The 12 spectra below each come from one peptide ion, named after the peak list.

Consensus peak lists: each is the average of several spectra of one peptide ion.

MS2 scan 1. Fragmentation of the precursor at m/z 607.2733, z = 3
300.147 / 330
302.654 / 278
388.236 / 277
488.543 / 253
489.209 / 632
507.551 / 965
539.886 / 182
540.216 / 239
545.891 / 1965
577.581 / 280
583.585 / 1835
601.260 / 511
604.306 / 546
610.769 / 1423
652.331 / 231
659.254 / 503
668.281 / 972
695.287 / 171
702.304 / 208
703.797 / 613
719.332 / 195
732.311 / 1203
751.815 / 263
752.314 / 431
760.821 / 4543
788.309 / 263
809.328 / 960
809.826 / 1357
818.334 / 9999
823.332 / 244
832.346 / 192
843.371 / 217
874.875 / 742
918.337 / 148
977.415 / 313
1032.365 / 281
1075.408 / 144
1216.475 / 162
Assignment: ALDGGADKDEEDSEGRR, 99%
Calculated mass: 1818.7980 Da
Identified fragments:
300.147,b3
302.654,y5++
388.236,y3
489.209,y8++
507.551,y14+++
545.891,y15+++
583.585,y16+++
601.260,precursor-H2O+++
604.306,y5
610.769,y10++
668.281,y11++
695.287,y12-NH3++
702.304,y6-NH3
703.797,y12++
719.332,y6
732.311,y13++
751.815,y14-H2O++
752.314,y14-NH3++
760.821,y14++
809.328,y15-H2O++
809.826,y15-NH3++
818.334,y15++
823.332,b16++
843.371,b9
874.875,y16++
977.415,y8
1075.408,y9-NH3
1216.475,b12

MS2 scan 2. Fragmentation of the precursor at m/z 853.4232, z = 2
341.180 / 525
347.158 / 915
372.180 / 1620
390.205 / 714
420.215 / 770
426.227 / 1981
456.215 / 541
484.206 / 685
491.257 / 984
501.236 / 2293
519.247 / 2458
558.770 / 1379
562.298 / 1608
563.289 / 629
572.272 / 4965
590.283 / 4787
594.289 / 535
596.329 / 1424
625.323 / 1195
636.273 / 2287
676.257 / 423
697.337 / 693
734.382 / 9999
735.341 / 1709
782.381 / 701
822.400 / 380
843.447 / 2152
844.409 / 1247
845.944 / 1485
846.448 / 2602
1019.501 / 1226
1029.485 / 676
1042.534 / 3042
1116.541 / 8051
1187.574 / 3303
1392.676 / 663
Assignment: AATAGFAPGNIVSESGEK, 90%
Calculated mass: 1704.8319 Da
Identified fragments:
372.180,b5
491.257,a6
501.236,b6-H2O
519.247,b6
558.770,y11++
562.298,a7
572.272,b7-H2O
590.283,b7
594.289,y12++
636.273,y6
735.341,y7
782.381,y16++
844.409,precursor-H2O++
1116.541,y11
1187.574,y12

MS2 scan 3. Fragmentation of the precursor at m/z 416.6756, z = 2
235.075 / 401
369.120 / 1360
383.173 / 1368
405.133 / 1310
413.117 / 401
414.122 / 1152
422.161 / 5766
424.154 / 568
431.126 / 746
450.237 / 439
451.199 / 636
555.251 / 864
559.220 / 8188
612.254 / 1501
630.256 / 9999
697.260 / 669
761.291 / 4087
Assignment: AMAHC[Carbamidomethyl]DK, 99%
Calculated mass: 831.3367 Da
Identified fragments:
405.133,y3-NH3
413.117,internal HC[Carbamidomethyl]D
422.161,y3
559.220,y4
612.254,y5-H2O
630.256,y5
761.291,y6

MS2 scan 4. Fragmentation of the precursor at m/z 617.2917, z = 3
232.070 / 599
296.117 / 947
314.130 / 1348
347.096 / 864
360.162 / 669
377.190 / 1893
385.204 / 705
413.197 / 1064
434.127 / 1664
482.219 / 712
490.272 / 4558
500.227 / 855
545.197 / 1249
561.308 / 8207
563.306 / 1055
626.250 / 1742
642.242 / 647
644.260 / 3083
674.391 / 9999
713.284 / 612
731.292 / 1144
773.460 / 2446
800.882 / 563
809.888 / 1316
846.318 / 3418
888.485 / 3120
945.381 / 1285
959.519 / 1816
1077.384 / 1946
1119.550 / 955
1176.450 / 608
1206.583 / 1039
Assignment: AC[Carbamidomethyl]PDTVSC[Carbamidomethyl]ADVLALMAR, 99%
Calculated mass: 1848.8532 Da
Identified fragments:
232.070,b2
296.117,internal PDT-H2O
314.130,internal PDT
347.096,internal C[Carbamidomethyl]AD
360.162,y3-NH3
377.190,y3
413.197,internal PDTV
434.127,internal SC[Carbamidomethyl]AD
490.272,y4
500.227,internal PDTVS
545.197,b5
561.308,y5
626.250,b6-H2O
644.260,b6
674.391,y6
713.284,b7-H2O
731.292,b7
773.460,y7
800.882,y15-H2O++
809.888,y15++
888.485,y8
959.519,y9
1077.384,b10
1119.550,y10
1176.450,b11
1206.583,y11

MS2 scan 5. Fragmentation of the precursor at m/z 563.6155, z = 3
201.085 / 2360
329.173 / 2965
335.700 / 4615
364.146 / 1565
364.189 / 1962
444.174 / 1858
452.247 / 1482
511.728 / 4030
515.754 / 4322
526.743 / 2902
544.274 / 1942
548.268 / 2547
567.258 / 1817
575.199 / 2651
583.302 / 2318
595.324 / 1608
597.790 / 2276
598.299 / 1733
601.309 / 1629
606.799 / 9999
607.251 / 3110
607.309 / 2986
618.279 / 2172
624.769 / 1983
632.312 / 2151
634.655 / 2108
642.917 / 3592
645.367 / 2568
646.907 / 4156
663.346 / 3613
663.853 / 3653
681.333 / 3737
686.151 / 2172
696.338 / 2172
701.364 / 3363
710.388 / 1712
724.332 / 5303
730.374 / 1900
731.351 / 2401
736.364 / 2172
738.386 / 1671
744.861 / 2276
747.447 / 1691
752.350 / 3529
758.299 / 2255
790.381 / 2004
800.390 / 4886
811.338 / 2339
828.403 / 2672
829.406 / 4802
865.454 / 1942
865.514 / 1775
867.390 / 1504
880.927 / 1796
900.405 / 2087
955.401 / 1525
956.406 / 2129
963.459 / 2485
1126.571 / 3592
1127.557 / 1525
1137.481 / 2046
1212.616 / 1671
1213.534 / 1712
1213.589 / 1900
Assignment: AEYLSPSLFHFYSK, 90%
Calculated mass: 1687.8246 Da
Identified fragments:
201.085,b2
364.146,b3
364.189,internal YLS
544.274,y4
597.790,y10-H2O++
598.299,y10-NH3++
606.799,y10++
607.309,y10++ iso1
663.346,y11++
663.853,y11++ iso1
681.333,y5
736.364,y12-NH3++
744.861,y12++
800.390,y13-H2O++
828.403,y6
1127.557,b10-H2O
1212.616,y10

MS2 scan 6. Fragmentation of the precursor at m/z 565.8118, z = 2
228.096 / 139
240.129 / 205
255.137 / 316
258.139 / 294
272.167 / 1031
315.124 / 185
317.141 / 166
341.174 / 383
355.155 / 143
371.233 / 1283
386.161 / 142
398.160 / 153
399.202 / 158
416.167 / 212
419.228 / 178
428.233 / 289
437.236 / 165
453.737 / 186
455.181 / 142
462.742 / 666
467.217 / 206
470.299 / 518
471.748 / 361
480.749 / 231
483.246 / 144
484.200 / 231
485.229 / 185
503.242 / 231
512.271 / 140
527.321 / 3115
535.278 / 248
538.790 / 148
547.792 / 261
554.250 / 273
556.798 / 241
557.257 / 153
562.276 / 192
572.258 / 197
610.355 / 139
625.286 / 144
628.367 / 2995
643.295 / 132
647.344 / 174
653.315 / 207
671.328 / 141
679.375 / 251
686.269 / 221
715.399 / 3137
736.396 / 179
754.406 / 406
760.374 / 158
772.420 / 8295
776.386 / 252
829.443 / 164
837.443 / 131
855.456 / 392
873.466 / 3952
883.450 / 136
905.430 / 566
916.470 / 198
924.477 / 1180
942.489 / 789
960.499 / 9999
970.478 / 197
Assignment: AVSTGSTGVVPR, 99%
Calculated mass: 1129.6091 Da | Species: Zea mays
Identified fragments:
240.129,b3-H2O
255.137,y2-NH3
258.139,b3
272.167,y2
341.174,b4-H2O
371.233,y3
428.233,y9-H2O++
437.236,y9++
470.299,y4
471.748,y10-H2O++
480.749,y10++
485.229,b6-H2O
503.242,b6
527.321,y5
556.798,precursor-H2O++
610.355,y6-H2O
628.367,y6
643.295,b8-H2O
715.399,y7
754.406,y8-H2O
760.374,b9
772.420,y8
855.456,y9-H2O
873.466,y9
942.489,y10-H2O
960.499,y10

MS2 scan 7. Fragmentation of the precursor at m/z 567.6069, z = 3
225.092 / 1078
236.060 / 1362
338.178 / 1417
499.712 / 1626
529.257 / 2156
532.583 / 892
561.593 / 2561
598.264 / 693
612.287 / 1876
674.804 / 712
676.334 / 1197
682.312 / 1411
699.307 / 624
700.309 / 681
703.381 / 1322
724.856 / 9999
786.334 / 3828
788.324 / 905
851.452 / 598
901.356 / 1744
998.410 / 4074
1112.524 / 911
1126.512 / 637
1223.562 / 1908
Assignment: DHPKPKPDSTMEYR, 99%
Calculated mass: 1699.7988 Da
Identified fragments:
225.092,a2
338.178,y2
499.712,y8++
529.257,y13+++
561.593,precursor-H2O+++
598.264,y4
612.287,y10++
676.334,y11++
682.312,b12++
699.307,y5
703.381,b6
724.856,y12++
786.334,y6
901.356,y7
998.410,y8
1126.512,y9
1223.562,y10

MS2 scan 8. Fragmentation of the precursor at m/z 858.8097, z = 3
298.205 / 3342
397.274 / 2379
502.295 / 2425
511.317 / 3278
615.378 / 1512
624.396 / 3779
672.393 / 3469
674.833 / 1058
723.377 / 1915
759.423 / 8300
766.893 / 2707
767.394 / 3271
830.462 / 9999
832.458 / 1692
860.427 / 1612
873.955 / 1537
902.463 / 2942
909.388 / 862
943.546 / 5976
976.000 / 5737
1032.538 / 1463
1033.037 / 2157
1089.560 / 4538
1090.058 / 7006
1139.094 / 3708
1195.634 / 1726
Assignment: AILVNIFGGIMKC[Carbamidomethyl]DVIASGIVNAAK, 99%
Calculated mass: 2573.4073 Da
Identified fragments:
298.205,b3
397.274,b4
502.295,y5
511.317,b5
615.378,y6
624.396,b6
672.393,y7
723.377,y14++
759.423,y8
766.893,b14++
767.394,b14++ iso1
830.462,y9
873.955,y17++
902.463,y18++
943.546,y10
976.000,y19++
1032.538,y20++
1033.037,y20++ iso1
1089.560,y21++
1090.058,y21++ iso1
1139.094,y22++
1195.634,y23++

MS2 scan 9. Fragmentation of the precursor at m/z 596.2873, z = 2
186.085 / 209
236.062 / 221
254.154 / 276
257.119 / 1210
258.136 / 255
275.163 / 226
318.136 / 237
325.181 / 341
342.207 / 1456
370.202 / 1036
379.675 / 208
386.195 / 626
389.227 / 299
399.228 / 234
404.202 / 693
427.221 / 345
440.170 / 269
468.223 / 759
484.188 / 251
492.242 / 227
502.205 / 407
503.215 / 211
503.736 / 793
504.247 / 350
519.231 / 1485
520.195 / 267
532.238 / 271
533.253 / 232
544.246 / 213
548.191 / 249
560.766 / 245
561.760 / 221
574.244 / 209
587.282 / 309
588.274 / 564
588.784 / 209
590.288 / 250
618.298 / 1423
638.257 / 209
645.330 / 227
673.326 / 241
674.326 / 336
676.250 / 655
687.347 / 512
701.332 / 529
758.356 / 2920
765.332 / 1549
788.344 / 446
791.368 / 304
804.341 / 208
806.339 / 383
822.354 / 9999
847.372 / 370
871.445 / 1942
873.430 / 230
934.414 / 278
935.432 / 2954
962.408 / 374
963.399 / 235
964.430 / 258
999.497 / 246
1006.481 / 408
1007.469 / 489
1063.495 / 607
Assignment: AGGALGM[Oxidation]VDEQK, 99%
Calculated mass: 1190.5601 Da
Identified fragments:
186.085,b3
257.119,b4
258.136,y2-NH3
275.163,y2
342.207,a5
370.202,b5
386.195,y3-H2O
399.228,a6
404.202,y3
427.221,b6
468.223,y8++
502.205,y4-NH3
503.215,y4-NH3 iso1
503.736,y9++
519.231,y4
532.238,y10++
560.766,y11++
574.244,b7
587.282,precursor-H2O++
618.298,y5
645.330,a8
673.326,b8
701.332,y6-CH4SO
758.356,y7-CH4SO
765.332,y6
788.344,b9
804.341,y7-H2O
822.354,y7
871.445,y8-CH4SO
935.432,y8
999.497,y10-CH4SO
1006.481,y9
1007.469,y9 iso1
1063.495,y10

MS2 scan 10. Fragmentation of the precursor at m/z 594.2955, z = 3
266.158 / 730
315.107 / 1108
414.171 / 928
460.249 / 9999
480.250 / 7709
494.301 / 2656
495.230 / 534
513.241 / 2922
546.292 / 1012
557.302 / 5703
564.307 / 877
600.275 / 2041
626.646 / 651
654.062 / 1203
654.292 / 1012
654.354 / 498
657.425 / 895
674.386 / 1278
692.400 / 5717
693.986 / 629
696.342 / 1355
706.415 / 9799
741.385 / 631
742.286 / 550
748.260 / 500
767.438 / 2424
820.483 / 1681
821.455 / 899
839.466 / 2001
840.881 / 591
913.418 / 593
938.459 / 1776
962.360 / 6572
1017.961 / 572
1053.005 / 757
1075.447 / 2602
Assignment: C[Carbamidomethyl]PGVVSC[Carbamidomethyl]SDILIYAAR, 90%
Calculated mass: 1779.8648 Da
Identified fragments:
315.107,b3
414.171,b4
480.250,y4
495.230,b5-H2O
513.241,b5
600.275,b6
706.415,y6
742.286,b7-H2O
962.360,b9
1075.447,b10

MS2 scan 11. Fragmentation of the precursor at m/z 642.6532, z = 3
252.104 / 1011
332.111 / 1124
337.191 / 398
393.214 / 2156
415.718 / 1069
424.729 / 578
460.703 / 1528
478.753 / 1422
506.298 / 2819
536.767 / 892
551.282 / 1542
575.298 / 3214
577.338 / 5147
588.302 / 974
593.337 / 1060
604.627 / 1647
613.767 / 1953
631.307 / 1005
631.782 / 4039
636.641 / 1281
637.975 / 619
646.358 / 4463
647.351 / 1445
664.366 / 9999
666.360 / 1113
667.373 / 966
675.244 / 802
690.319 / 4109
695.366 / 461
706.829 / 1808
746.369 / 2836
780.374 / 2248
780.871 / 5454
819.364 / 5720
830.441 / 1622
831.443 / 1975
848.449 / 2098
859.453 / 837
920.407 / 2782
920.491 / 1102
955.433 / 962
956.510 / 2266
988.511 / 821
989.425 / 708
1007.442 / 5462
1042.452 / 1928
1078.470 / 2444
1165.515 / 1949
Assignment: AHALLASPSASTEDAEEVK, 99%
Calculated mass: 1924.9378 Da
Identified fragments:
393.214,b4
415.718,b9-H2O++
424.729,b9++
460.703,y8++
506.298,b5
575.298,y5
577.338,b6
631.782,y12++
636.641,precursor-H2O+++
646.358,b7-H2O
647.351,b7-H2O iso1
664.366,b7
690.319,y6
819.364,y7
830.441,b9-H2O
848.449,b9
920.407,y8
988.511,b11-H2O
989.425,y9-H2O
1007.442,y9
1078.470,y10
1165.515,y11

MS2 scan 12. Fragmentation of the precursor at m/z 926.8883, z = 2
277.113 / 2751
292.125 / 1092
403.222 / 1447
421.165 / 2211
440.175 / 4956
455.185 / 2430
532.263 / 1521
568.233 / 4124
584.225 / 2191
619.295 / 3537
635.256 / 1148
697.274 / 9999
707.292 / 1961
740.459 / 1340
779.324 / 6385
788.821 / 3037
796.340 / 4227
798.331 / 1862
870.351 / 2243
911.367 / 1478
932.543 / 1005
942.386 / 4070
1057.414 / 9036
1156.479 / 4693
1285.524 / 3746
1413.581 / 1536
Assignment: [Acetyl]-AYYQEVDYC[Carbamidomethyl]SEEVR, 99%
Calculated mass: 1851.7621 Da
Identified fragments:
277.113,b2
292.125,internal YQ
403.222,y3
421.165,internal YQE
440.175,b3
455.185,internal YYQ
532.263,y4
568.233,b4
584.225,internal YYQE
619.295,y5
697.274,b5
707.292,y11++
779.324,y6
788.821,y12++
796.340,b6
870.351,y13++
911.367,b7
942.386,y7
1057.414,y8
1156.479,y9
1285.524,y10
1413.581,y11

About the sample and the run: Sample source (organism): Zea mays. Method used for fragmentation: CID.